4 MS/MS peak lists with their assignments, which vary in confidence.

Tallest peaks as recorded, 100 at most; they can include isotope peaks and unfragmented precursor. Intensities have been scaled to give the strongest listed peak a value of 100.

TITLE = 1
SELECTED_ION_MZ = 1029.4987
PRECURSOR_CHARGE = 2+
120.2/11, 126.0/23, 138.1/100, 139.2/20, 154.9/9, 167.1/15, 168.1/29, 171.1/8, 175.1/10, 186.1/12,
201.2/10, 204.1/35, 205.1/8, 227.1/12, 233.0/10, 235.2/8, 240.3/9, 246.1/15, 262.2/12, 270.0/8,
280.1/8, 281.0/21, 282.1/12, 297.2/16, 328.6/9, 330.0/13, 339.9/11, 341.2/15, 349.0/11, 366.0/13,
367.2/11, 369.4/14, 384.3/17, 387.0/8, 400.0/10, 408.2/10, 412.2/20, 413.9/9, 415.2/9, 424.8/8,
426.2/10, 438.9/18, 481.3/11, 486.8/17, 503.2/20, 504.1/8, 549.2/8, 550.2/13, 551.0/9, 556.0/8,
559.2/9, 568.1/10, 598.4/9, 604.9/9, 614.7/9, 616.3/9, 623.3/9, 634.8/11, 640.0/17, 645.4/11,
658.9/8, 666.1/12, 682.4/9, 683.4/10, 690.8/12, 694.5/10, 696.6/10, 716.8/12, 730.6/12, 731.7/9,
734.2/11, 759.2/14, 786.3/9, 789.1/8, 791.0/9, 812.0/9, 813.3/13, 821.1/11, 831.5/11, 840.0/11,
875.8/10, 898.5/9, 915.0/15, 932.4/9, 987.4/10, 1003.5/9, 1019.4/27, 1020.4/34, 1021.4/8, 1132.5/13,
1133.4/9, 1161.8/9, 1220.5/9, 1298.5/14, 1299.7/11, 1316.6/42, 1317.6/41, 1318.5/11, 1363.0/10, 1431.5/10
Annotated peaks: 175.1 (y1 +R), 262.2 (y2 +S), 503.2 (y5 +SGP), 616.3 (y6 +L), 831.5 (y8 +TN), 932.4 (y9 +T), 1019.4 (y10 +S), 1132.5 (y11 +L), 1316.6 (y13 +PS), 658.9 (y13^2), 330.0 (b3-H3PO4), 233.0 (a2), 400.0 (a3), 1020.4 (precursor-H2O^2), 504.1 (y5 iso1), 1133.4 (y11 iso1), 1317.6 (y13 iso1)
Putative peptide: LFS[Phospho]LSNPSLSTTNLSGPSR
Posterior probability: 75%
Runners-up: LFSLS[Phospho]NPSLSTTNLSGPSR, probability 20%
These differ only in where the modification sits.
Neutral mass: 2056.983 Da

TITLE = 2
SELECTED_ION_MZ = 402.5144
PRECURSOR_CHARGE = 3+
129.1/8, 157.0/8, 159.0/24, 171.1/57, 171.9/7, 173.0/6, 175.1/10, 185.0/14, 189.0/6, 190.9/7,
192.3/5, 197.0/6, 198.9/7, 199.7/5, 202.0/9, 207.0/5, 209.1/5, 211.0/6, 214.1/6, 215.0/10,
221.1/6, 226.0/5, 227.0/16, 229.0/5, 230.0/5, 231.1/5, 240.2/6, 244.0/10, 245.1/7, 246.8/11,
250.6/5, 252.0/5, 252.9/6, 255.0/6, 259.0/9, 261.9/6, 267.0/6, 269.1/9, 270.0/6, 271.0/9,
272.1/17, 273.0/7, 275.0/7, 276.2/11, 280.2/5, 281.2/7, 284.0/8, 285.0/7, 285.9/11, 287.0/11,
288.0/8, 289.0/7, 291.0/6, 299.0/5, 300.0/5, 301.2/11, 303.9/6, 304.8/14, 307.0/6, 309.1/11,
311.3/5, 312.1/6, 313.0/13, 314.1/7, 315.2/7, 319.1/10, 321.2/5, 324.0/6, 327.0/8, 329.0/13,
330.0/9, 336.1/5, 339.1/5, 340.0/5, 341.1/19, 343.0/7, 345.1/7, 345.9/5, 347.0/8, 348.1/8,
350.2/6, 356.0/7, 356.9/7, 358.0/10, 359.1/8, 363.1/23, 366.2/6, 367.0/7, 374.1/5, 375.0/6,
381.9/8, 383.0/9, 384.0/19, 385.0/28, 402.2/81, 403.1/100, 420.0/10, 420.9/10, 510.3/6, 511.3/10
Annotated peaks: 175.1 (y1 +R), 276.2 (y2 +T), 363.1 (y3 +S), 510.3 (y4 +F), 272.1 (b2 +RD), 341.1 (b3-H2O)
Putative peptide: RDSLGS[Phospho]FSTR
Posterior probability: 55%
Runners-up: RDS[Phospho]LGSFSTR, probability 40%
These differ only in where the modification sits.
Neutral mass: 1204.521 Da

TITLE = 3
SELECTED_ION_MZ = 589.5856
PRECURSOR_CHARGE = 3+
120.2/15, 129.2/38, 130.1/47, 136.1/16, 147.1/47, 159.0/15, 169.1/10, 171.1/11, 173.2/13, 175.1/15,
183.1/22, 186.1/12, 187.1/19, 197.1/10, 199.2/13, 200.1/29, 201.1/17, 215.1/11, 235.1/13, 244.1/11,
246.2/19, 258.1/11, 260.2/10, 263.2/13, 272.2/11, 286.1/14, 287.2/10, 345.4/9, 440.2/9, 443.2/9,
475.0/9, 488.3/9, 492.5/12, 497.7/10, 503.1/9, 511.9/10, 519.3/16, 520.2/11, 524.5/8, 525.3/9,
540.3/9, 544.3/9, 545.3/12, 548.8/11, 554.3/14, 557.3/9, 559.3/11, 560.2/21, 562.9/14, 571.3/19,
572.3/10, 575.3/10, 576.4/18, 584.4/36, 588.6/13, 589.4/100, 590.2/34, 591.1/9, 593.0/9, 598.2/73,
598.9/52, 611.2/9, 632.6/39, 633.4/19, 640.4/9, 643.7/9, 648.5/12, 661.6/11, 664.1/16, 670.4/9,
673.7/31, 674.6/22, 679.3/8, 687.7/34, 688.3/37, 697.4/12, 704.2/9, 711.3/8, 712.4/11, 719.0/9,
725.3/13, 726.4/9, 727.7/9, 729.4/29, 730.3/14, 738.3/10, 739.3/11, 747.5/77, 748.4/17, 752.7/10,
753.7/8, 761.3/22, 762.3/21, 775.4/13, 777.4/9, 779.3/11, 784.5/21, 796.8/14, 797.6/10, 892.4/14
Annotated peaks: nothing assigned
Putative peptide: none found
Neutral mass: 1765.735 Da

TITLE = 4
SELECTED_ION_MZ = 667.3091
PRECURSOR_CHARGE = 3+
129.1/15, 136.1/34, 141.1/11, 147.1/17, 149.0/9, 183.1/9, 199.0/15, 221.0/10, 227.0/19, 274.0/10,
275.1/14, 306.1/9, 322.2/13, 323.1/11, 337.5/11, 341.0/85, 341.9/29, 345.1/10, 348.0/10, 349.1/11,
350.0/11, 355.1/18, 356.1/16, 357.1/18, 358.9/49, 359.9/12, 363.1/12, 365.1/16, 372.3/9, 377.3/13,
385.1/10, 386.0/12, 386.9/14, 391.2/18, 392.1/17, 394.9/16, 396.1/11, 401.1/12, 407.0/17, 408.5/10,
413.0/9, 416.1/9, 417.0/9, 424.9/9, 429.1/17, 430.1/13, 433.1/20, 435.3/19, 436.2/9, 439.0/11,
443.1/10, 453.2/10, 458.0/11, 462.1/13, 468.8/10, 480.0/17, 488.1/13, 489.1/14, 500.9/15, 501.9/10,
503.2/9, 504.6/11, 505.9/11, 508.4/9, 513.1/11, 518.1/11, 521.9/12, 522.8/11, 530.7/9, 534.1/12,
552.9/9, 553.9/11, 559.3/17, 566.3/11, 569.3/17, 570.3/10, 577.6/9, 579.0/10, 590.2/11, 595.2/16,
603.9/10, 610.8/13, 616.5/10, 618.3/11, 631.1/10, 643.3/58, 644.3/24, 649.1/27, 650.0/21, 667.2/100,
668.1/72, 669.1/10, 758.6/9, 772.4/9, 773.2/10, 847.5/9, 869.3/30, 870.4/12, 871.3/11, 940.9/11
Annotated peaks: 147.1 (y1 +K), 275.1 (y2 +Q), 433.1 (y4 +SA), 643.3 (y6 +PI), 772.4 (y7 +E), 869.3 (y8 +P), 530.7 (b10^2), 644.3 (y6 iso1), 870.4 (y8 iso1)
Putative peptide: SSTPSHGQT[Phospho]PAPEPISAQK
Posterior probability: 55%
Runners-up: SSTPS[Phospho]HGQTPAPEPISAQK, probability 20%; SST[Phospho]PSHGQTPAPEPISAQK, probability 10%; S[Phospho]STPSHGQTPAPEPISAQK, probability 5%
These differ only in where the modification sits.
Neutral mass: 1998.905 Da

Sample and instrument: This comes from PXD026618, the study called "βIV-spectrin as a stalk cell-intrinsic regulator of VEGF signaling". The sample was prepared from Mus musculus. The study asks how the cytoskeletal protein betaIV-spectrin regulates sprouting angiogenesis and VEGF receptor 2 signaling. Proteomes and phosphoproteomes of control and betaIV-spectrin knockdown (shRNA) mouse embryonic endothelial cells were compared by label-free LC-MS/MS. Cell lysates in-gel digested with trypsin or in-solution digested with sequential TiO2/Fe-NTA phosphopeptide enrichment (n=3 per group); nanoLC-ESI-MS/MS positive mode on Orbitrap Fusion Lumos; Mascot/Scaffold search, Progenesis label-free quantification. Instrument of acquisition: Orbitrap Fusion Lumos. MS2 resolution: low (0.5 m/z tolerance).